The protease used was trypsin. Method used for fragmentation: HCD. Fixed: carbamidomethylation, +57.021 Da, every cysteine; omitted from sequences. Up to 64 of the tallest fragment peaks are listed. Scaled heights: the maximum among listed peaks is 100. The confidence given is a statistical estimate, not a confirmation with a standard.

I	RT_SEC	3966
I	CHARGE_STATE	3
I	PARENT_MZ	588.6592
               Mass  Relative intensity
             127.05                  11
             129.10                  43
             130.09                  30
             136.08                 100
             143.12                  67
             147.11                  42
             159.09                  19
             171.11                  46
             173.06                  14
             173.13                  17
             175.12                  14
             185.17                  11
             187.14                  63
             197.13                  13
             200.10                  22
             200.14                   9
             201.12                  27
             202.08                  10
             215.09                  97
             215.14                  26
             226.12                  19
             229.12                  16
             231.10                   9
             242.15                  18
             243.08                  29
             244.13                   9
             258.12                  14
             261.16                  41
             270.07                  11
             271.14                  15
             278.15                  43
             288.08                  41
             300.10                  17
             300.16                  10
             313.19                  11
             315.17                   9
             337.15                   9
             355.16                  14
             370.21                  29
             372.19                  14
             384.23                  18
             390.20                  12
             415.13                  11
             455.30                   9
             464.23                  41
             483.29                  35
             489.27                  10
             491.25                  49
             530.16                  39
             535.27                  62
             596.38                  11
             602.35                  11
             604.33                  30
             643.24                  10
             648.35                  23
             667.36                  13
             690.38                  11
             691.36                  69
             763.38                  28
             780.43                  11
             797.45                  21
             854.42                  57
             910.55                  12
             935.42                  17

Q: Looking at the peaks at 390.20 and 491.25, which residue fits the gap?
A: A gap of 101.05 fits threonine (T), residue mass 101.05.

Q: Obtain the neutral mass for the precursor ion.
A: It comes to 1762.956 Da, via (m/z − 1.00728) × 3.

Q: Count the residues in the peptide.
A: Residues: 16.

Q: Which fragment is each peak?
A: 129.10 (y1-18); 130.09 (y1-17); 136.08 (imm Y); 143.12 (a2); 147.11 (y1); 171.11 (b2); 173.13 (internal-IS-28); 187.14 (internal-LT-28); 197.13 (internal-LT-18); 200.10 (internal-AQ); 201.12 (internal-IS); 202.08 (internal-SN); 215.14 (internal-LT); 231.10 (internal-TE); 242.15 (b3); 244.13 (y2-17); 261.16 (y2); 271.14 (internal-AAQ); 313.19 (internal-AQI); 315.17 (internal-ISN); 370.21 (b4); 372.19 (y3-18); 384.23 (internal-AAQI); 390.20 (y3); 455.30 (a5); 483.29 (b5); 491.25 (y4); 596.38 (b6); 604.33 (y5); 691.36 (y6); 780.43 (b8-17); 797.45 (b8); 854.42 (y7)

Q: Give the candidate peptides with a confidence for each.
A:
- VAAQIISNIYSLTENK (prob. 99%)

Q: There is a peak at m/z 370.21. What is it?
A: Assignment for m/z 370.21: b4, i.e. the first 4 residues (VAAQ), charge 1+.

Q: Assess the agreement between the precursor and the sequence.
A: The calculated m/z equals 588.6561; accordingly, the error equals +5.2 ppm.

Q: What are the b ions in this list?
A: b2, b3, b4, b5, b6 and b8.

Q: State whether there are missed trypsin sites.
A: None present.